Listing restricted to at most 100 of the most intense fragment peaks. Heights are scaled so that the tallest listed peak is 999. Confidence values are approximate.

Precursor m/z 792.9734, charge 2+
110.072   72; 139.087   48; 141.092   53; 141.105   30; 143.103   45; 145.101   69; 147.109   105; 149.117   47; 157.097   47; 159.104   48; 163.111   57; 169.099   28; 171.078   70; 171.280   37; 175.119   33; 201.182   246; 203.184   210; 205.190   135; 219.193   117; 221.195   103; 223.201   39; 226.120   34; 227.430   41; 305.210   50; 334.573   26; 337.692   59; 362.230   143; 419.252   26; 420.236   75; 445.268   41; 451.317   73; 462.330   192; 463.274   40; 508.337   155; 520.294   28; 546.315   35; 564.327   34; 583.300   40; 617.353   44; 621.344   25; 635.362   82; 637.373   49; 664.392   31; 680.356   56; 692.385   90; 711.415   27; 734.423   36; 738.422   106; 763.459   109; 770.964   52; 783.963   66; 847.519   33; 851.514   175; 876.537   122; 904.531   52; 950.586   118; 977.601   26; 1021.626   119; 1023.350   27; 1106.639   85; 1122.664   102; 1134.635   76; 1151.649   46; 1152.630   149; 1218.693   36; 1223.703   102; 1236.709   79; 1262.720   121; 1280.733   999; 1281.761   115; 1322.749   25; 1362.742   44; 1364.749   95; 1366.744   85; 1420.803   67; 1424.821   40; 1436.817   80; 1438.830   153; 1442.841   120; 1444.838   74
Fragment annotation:
451.317 → y1+ +K(+304.21)
637.373 → y2+ +E(+57.02)
738.422 → y3+ +T
851.514 → y4+ +L
950.586 → y5+ +V
1021.626 → y6+ +A
1122.664 → y7+ +T
1223.703 → y8+ +T
362.230 → b1+ +(+304.21)-G
463.274 → b2+ +T
564.327 → b3+ +T
635.362 → b4+ +A
734.423 → b5+ +V
847.519 → b6+ +L
1134.635 → b8+ +TE(+57.02)
445.268 → b2-H2O+
546.315 → b3-H2O+
617.353 → b4-H2O+
783.963 → parent-H2O++
305.210 → whole tag
Call: (+304.21)-GTTAVLTE(+57.02)K(+304.21)
Estimated confidence: very likely, 90%
Modified residues: an iTRAQ 8-plex tag on the N-terminus, carbamidomethylation on E8 and an iTRAQ 8-plex tag on K9 | Error: -1.4 ppm | Intensity explained: 22% | Bond coverage: 8 of 8 | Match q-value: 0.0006 | Protein match: Proteasome subunit beta (PSMB7, A0A452ET01) | Species: Capra hircus | Observed mass: 1583.932 Da | Stretches of unproven order: none

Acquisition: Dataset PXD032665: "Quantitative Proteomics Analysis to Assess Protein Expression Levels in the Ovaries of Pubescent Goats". Taxon: Capra hircus. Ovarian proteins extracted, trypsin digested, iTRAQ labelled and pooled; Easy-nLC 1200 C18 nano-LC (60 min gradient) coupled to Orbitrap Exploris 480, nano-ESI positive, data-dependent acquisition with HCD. Recorded for this sample: strain: Anhui white goat; material: ovary; itraq mix: prepubertal and pubertal ovaries. The proteins were cleaved with trypsin.